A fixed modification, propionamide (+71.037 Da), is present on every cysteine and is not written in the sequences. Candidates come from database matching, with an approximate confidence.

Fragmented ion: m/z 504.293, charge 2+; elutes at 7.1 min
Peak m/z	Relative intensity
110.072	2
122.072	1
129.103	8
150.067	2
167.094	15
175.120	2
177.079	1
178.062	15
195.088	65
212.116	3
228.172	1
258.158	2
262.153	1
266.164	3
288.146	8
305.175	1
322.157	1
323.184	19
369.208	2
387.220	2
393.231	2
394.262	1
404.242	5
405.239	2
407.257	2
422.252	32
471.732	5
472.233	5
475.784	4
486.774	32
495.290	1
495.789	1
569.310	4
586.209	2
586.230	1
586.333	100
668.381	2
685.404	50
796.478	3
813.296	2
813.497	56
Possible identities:
#1 GHKVPVQSR, probability 99%
Modifications: none | Bond coverage: 6 of 8 | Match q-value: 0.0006
Matched peaks: y1 = 175.12 | y2 = 262.15 | y5 = 586.33 | y6 = 685.40 | y7 = 813.50 | y7^2 = 407.26 | y8^2 = 475.78 | b2 = 195.09 | b3 = 323.18 | b4 = 422.25 | y5-NH3 = 569.31 | y6-NH3 = 668.38 | y7-NH3 = 796.48 | b2-H2O = 177.08 | b3-H2O = 305.18 | b4-H2O = 404.24 | a2 = 167.09 | prec-H2O^2 = 495.29 | internal KV = 228.17 | internal HK = 266.16 | imm(H) = 110.07

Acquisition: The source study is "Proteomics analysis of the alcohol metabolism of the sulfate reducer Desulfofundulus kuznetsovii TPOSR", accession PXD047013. Sample source (organism): Desulfofundulus sp. TPOSR. Sample details: strain: TPOSR (DSM 110707); genome: GCF_011393055.1; material: cells; treatment: lactate (20 mM) as electron donor; time: mid-exponential phase. The digestion used trypsin. Fragment spectra were generated by HCD and measured on Orbitrap Exploris 480.